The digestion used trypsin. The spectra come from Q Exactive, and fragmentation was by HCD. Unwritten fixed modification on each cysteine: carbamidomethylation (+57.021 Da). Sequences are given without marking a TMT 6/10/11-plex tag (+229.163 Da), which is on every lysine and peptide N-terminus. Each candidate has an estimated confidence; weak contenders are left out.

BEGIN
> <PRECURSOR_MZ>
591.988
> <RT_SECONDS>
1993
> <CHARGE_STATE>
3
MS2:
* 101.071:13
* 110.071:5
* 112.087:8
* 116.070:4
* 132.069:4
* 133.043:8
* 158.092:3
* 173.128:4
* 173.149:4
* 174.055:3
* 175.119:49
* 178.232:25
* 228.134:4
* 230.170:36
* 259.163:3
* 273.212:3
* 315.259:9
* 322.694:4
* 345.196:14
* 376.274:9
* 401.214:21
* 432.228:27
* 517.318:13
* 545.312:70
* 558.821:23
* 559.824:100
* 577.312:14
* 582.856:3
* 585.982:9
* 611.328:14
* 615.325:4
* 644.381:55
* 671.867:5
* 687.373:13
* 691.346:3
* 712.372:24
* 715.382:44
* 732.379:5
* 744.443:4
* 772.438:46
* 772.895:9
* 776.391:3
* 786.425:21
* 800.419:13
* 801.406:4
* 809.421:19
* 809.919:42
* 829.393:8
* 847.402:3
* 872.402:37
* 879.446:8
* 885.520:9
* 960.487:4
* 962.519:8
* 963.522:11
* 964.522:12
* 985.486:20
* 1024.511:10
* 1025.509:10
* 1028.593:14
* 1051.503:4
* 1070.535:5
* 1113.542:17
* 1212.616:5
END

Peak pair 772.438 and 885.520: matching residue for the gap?
The residue mass of leucine or isoleucine (L/I) is 113.084, which matches the gap of 113.082.

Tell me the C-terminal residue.
Arginine [R].

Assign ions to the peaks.
175.119 = y1 +R, 401.214 = y3 +PE, 615.325 = y10^2+, 671.867 = y11^2+ +I, 715.382 = y12^2+ +S, 345.196 = b1 +D, 432.228 = b2 +S, 545.312 = b3 +I, 644.381 = b4 +V, 772.438 = b5 +Q, 885.520 = b6 +L, 687.373 = b10^2+, 800.419 = b12^2+ +PE, 158.092 = y1-NH3, 611.328 = y5-NH3, 712.372 = y6-NH3, 872.402 = y7-NH3, 985.486 = y8-NH3, 1113.542 = y9-NH3, 1212.616 = y10-NH3, 517.318 = a3, 744.443 = a5, 585.982 = precursor-H2O^3+, 228.134 = internal-VQ, 101.071 = Q immonium, 112.087 = R-NH3 immonium, 133.043 = C(cam) immonium, 230.170 = cleaved tag

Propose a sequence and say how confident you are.
DSIVQLCTARPER
Posterior probability: 99%

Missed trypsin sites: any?
None.

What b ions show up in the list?
b1, b2, b3, b4, b5, b6, b10 and b12.

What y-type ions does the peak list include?
y1, y3, y10, y11 and y12.

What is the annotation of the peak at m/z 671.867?
The identity of the m/z 671.867 peak is y11^2+: the last 11 residues (IVQLCTARPER), charge 2+.